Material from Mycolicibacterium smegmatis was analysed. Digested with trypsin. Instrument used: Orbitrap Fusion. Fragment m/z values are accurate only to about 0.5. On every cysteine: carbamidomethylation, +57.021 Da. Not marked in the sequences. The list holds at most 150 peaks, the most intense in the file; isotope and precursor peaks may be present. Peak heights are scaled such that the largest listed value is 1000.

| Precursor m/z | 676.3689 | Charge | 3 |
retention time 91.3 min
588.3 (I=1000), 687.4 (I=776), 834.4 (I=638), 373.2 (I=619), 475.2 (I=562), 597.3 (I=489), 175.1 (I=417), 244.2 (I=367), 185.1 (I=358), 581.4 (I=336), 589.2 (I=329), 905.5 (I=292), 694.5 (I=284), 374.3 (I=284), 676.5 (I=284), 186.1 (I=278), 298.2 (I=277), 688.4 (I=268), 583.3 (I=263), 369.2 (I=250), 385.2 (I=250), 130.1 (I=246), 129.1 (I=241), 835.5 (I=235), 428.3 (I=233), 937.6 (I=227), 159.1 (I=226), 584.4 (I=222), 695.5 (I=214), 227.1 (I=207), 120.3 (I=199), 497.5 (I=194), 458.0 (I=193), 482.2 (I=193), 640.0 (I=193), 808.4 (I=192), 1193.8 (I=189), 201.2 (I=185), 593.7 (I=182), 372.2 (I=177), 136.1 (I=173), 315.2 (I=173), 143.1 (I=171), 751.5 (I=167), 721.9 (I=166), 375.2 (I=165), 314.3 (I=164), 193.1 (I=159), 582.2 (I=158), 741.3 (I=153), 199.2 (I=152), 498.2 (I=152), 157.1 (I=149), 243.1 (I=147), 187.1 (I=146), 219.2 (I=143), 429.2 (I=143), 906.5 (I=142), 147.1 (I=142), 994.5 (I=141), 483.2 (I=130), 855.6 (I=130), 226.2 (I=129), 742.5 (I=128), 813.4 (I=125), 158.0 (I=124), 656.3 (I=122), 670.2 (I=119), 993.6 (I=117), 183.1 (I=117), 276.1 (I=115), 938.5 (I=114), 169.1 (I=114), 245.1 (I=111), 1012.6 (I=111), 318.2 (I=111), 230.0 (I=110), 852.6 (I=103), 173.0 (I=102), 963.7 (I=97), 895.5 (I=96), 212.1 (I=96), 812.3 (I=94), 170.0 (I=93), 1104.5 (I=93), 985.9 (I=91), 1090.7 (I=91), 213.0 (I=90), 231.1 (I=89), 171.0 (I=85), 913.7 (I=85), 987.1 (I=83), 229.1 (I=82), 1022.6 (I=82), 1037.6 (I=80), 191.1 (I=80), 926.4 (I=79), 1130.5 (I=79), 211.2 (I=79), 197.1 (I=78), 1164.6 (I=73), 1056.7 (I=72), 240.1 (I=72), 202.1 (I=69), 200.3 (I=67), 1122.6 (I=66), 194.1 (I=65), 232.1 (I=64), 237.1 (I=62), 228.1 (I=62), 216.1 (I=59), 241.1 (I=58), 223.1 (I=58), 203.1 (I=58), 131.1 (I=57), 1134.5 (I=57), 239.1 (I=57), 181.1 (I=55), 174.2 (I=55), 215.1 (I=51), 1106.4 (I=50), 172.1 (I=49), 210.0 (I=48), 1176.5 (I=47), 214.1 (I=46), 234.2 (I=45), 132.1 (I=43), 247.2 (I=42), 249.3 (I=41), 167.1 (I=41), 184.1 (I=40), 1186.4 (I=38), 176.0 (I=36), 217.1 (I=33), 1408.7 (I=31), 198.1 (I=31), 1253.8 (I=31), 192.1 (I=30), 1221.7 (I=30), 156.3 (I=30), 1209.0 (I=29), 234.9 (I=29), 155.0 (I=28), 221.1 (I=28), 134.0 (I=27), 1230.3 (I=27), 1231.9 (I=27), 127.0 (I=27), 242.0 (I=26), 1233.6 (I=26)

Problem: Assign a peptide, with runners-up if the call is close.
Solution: VPAEALLGGEGQAFVIAQTR [confident, 99%]

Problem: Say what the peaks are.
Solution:
175.1,y1
276.1,y2
475.2,y4
588.3,y5
687.4,y6
834.4,y7
905.5,y8
1090.7,y10
197.1,b2
581.4,b6
694.5,b7
808.4,b9
937.6,b10
994.5,b11
1122.6,b12
597.3,b13²⁺
157.1,y1-H2O
169.1,a2
369.2,a4
582.2,b6 isotope
589.2,y5 isotope
688.4,y6 isotope
835.5,y7 isotope
906.5,y8 isotope
938.5,b10 isotope

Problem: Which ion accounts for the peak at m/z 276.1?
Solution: The peak at m/z 276.1 is the ion y2, which here means the last 2 residues (TR), charge 1+.

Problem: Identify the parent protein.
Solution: Acyl-CoA dehydrogenase (MSMEG_4826, A0R1P4), residues 234 to 253.

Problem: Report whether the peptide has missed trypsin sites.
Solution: Missed cleavages: none.